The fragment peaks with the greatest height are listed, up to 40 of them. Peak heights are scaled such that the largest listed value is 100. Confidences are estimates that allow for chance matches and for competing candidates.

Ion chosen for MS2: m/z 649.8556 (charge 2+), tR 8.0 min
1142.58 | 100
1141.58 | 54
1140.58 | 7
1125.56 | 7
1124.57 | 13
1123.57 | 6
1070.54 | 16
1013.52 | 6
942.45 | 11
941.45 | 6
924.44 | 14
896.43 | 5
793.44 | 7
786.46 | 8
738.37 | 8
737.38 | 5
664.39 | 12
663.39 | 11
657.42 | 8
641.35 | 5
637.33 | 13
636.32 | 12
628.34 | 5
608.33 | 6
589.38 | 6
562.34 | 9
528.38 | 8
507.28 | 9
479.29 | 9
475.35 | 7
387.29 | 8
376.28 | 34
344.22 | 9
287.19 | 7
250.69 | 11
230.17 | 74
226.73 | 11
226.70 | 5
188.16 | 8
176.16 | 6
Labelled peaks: y_1 376.28, y_3 562.34, y_4 663.39, b_1 287.19, b_2 344.22, b_3 507.28, b_4 636.32, b_5 737.38, a_3 479.29, a_4 608.33, cleaved tag 230.17
Top hit: (tmt)-GGYETGEK(tmt)
Reliability: 90%
PTMs: a TMT 6/10/11-plex tag on the N-terminus and a TMT 6/10/11-plex tag on K8; Elemental formula: C51[13C]8H93N11[15N]2O19; Share of listed intensity explained: 32%; Backbone bonds with an ion: 6 of 7; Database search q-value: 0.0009; Stretches of unproven order: G6-E7

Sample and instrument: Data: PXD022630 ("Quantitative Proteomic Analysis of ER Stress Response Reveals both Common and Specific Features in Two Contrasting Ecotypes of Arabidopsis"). In terms of species, the sample is from Arabidopsis thaliana. The sample was digested using trypsin. The instrument in this experiment was Q Exactive; ions were fragmented by HCD.